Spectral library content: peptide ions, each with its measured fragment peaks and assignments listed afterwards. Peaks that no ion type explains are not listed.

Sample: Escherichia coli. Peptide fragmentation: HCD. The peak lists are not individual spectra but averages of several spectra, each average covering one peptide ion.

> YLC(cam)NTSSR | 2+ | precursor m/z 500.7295
136.076:999 (imm. Y)
724.304:705 (y6)
249.160:666 (a2)
86.097:617 (imm. L/I)
175.119:252 (y1)
564.274:215 (y5)
133.043:157 (imm. C(cam))
277.155:113 (b2)
837.388:110 (y7)
450.231:85 (y4)
707.279:65 (y6-NH3)
74.061:57 (imm. T)
349.183:53 (y3)
112.087:45 (imm. R-NH3)
354.143:43 (y6-NH3++)
362.656:39 (y6++)
158.093:35 (y1-NH3)
706.295:32 (y6-H2O)
275.081:31 (internal-C(cam)N)
274.122:30 (internal-LC(cam))
262.151:27 (y2)
547.247:27 (y5-NH3)
437.185:23 (b3)
157.109:21 (y1-H2O)
Conf.: very high, 99%

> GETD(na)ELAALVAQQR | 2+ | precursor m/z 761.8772
175.119:999 (y1)
668.846:593 (y12++)
187.072:368 (b2)
425.128:364 (b4)
159.077:279 (a2)
101.071:198 (imm. Q)
112.087:178 (imm. R-NH3)
158.092:174 (y1-NH3)
1098.626:151 (y10)
526.177:148 (a5)
102.055:143 (imm. E)
752.875:139 (precursor-H2O++)
969.587:130 (y9)
554.173:120 (b5)
618.322:117 (y11++)
1192.590:117 (a12)
1218.620:107 (y11-NH3)
1220.577:102 (b12)
286.152:97 (y2-NH3)
Conf.: very high, 99%

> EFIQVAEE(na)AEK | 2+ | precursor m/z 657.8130
249.123:999 (a2)
925.422:476 (y8)
147.113:469 (y1)
130.086:449 (y1-NH3)
277.118:402 (b2)
129.102:376 (y1-H2O)
120.081:374 (imm. F)
102.055:312 (a1)
1038.506:311 (y9)
1140.517:289 (a10)
968.432:274 (b8)
258.145:238 (y2-H2O)
940.439:223 (a8)
698.297:217 (y6)
908.399:180 (y8-NH3)
101.071:153 (imm. Q)
907.411:135 (y8-H2O)
259.108:115 (b2-H2O)
200.139:98 (internal-QV-CO)
276.156:95 (y2)
242.150:91 (internal-IQ)
201.087:88 (internal-AE)
347.194:82 (y3)
1168.518:81 (b10)
173.092:65 (internal-AE-CO)
950.431:65 (b8-H2O)
498.217:63 (y4)
1185.563:60 (y10)
627.265:57 (y5)
372.191:50 (b3-H2O)
680.292:49 (y6-H2O)
228.135:43 (internal-QV)
Conf.: very high, 99%